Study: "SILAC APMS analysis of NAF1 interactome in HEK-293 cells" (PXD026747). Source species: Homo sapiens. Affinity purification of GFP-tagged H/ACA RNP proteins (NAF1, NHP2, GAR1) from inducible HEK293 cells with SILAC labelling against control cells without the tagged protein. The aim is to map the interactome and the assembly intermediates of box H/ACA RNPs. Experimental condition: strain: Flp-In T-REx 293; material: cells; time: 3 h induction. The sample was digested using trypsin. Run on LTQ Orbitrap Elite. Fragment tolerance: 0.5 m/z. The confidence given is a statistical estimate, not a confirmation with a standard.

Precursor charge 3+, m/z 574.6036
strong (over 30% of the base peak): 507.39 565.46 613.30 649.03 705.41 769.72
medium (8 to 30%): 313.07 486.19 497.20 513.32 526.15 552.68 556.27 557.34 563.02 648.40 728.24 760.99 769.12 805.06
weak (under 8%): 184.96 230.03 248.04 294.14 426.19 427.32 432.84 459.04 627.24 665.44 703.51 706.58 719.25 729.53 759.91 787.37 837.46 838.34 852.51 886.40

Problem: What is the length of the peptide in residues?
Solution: 16 residues.

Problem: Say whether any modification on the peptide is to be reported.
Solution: Yes: carbamidomethylation on C10 and a heavy SILAC label on R16.

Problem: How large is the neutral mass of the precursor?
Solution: It is 1720.789 Da, since (m/z − 1.00728) × 3 gives that value.

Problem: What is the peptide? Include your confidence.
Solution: LAQLAGDHEC[Carbamidomethyl]GSSSQR[Label:13C(6)]
Chance of being right: 99%

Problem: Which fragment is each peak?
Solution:
  184.96 b2
  313.07 b3
  426.19 b4
  497.20 b5
  513.32 y14(3+)
  613.30 y11(2+)
  627.24 y6
  649.03 y12(2+)
  705.41 y13(2+)
  769.72 y14(2+)
  787.37 y7
  805.06 y15(2+)

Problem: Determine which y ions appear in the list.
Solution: y6, y7, y11, y12, y13, y14 and y15.

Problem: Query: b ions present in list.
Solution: b2, b3, b4 and b5.

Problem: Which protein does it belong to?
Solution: Inner nuclear membrane protein Man1 (LEMD3, Q9Y2U8), residues 538 to 553.